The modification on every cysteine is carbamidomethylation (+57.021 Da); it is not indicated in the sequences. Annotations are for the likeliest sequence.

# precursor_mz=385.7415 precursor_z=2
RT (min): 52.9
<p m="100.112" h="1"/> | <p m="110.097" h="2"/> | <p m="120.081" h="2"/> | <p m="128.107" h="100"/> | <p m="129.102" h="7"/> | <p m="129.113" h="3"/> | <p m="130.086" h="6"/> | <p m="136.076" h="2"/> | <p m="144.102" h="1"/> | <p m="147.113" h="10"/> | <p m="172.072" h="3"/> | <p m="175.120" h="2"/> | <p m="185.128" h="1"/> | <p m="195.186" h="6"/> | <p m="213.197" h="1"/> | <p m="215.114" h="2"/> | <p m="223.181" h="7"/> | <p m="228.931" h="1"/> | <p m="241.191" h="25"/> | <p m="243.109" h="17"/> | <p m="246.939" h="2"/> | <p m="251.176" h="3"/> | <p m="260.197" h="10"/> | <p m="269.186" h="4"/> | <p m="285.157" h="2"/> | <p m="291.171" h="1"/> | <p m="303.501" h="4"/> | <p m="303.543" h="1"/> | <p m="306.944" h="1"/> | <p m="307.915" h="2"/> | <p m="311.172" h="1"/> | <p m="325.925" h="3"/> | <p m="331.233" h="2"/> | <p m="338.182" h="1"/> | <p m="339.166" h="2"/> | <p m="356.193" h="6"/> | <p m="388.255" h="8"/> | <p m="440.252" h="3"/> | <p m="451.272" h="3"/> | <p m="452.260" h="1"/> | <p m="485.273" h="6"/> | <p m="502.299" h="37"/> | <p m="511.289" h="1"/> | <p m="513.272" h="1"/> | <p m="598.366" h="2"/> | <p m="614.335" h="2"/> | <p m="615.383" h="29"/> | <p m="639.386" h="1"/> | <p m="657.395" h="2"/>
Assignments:
- 128.107: a1
- 129.102: y1-H2O
- 130.086: y1-NH3
- 147.113: y1
- 172.072: NG internal
- 185.128: AL internal
- 241.191: a2
- 243.109: NGA internal
- 251.176: b2-H2O
- 260.197: y2
- 269.186: b2
- 285.157: LNG internal
- 331.233: y3
- 356.193: LNGA internal
- 388.255: y4
- 440.252: b4
- 485.273: y5-NH3
- 502.299: y5
- 511.289: b5
- 615.383: y6
First choice: (ac)-LLNGALK - more likely than not, 80%

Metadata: Sample organism: Cohnella sp. Experimental condition: strain: 56 VKM B-36720; genome: JAZDQE000000000; material: culture supernatant (secretome); extract: in-gel tryptic digest. The enzyme used for digestion was trypsin. Peptides were fragmented with HCD and the spectra were recorded on Q Exactive HF.